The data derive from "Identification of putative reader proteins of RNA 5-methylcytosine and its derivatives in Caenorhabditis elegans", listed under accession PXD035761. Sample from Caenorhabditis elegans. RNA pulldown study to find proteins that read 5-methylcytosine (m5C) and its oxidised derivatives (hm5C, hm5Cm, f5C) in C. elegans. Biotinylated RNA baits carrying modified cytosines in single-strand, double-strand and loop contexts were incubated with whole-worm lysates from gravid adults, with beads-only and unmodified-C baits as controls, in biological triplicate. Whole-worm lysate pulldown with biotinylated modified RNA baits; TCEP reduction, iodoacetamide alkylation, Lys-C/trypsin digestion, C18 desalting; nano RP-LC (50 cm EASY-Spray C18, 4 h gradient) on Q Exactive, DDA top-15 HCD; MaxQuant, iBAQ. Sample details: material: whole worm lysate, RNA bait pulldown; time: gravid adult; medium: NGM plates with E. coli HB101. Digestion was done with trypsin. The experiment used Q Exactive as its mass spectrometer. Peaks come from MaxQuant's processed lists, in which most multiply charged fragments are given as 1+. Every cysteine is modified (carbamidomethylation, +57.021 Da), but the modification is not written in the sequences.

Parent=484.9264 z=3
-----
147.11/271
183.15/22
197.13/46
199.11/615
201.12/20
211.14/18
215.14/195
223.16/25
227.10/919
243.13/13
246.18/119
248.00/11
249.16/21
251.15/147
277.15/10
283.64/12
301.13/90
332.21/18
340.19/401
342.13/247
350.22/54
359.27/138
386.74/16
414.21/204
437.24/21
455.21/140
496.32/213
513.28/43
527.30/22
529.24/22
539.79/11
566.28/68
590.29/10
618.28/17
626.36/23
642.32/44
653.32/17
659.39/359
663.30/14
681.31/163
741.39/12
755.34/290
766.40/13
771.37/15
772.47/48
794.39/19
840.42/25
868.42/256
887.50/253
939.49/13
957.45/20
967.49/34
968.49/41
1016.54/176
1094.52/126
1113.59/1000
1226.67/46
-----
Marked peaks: 147.11: y1, 246.18: y2, 359.27: y3, 496.32: y4, 659.39: y5, 772.47: y6, 386.74: y6^2, 887.50: y7, 1016.54: y8, 1113.59: y9, 1226.67: y10, 227.10: b2, 340.19: b3, 437.24: b4, 566.28: b5, 681.31: b6, 794.39: b7, 957.45: b8, 1094.52: b9, 663.30: b6-H2O, 199.11: a2, 653.32: a6, 766.40: a7, 183.15: LP-CO internal, 211.14: LP internal, 215.14: EL-CO internal, 223.16: HL-CO internal, 243.13: EL internal, 251.15: HL internal, 277.15: LY internal, 301.13: YH internal, 342.13: PED internal, 350.22: HLV internal, 414.21: LYH internal, 455.21: LPED internal, 513.28: YHLV internal, 527.30: LYHL internal, 529.24: DLYH internal, 618.28: PEDLY internal, 755.34: PEDLYH internal
Candidates, best first:
1) PELPEDLYHLVK	90%
Modified residues: none; Calculated mass: 1451.7660 Da; Backbone bonds with an ion: 10 of 11; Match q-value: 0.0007; Source protein: Small ribosomal subunit protein uS15 (rps-13, P51404); Neutral mass: 1451.757 Da; Cleavage: one end was not made by the enzyme; Order not shown by the fragments: P1-E2